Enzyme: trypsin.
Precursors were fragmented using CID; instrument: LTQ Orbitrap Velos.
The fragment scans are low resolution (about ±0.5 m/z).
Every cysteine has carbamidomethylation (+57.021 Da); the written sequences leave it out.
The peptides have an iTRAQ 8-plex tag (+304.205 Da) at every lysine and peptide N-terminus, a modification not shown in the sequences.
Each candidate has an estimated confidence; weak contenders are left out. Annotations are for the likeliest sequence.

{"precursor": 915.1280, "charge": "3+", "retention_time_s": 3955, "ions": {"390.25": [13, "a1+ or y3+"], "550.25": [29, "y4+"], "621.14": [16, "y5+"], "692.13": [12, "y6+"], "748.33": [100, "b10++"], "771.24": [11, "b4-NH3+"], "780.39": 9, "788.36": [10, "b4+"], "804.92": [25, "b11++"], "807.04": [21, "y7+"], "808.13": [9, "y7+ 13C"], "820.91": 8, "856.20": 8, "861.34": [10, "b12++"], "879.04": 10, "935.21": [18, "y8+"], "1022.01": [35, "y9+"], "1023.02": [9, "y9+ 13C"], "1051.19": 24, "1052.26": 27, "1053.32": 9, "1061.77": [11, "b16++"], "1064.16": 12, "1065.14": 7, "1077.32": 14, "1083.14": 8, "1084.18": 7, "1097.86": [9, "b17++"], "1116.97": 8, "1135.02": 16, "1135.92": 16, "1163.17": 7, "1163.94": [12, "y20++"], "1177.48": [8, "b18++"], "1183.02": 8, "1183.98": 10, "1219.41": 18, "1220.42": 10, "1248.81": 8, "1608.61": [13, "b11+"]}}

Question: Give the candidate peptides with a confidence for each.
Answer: IEQLFEVM[Oxidation]NAILSQDAACSQR
Certainty: near certain, 99%

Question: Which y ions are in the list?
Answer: y4, y5, y6, y7, y8, y9 and y20.

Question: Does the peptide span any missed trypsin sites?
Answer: None.

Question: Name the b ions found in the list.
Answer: b4, b10, b11, b12, b16, b17 and b18.

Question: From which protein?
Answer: DNA-dependent protein kinase catalytic subunit (Prkdc, D3ZTN0, Rattus norvegicus), residues 3762 to 3782.